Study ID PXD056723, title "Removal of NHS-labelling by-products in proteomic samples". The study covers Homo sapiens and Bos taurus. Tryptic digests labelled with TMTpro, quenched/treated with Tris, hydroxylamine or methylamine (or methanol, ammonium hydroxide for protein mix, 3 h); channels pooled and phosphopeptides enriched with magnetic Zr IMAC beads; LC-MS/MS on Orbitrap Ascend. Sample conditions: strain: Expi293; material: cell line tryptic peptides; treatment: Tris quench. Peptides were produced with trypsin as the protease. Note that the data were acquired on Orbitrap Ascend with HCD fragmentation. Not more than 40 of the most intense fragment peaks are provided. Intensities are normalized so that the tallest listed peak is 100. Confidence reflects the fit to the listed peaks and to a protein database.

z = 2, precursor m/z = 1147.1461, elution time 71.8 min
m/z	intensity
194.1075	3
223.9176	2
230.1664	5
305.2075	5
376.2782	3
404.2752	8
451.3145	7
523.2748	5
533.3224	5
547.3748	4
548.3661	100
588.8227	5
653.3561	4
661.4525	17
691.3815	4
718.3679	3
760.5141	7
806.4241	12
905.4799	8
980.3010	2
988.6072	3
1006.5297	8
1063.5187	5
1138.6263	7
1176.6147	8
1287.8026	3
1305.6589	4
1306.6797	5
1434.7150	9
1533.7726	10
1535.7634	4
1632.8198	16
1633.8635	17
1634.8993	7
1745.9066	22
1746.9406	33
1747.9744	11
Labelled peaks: [(376.2782, "a1"), (404.2752, "b1"), (451.3145, "y1"), (533.3224, "b2"), (548.3661, "y2"), (661.4525, "y3"), (691.3815, "b4"), (760.5141, "y4"), (806.4241, "b5"), (905.4799, "b6"), (988.6072, "y6"), (1006.5297, "b7"), (1138.6263, "precursor-NH3²⁺"), (1176.6147, "b9"), (1287.8026, "y9"), (1305.6589, "b10"), (1434.7150, "b11"), (1533.7726, "b12"), (1632.8198, "b13"), (1745.9066, "b14")]
What it could be: {"(tmtpro)-VEGTDVTGIEEVVIPK(tmtpro)": "very high"}
Molecular formula: C90[13C]14H175N19[15N]4O33
Precursor mass error: -13.0 ppm
Intensity explained: 69%
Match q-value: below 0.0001
Source protein: Small ribosomal subunit protein mS39 (PTCD3, Q96EY7)
Residues: 46-61
Precursor neutral mass: 2292.278 Da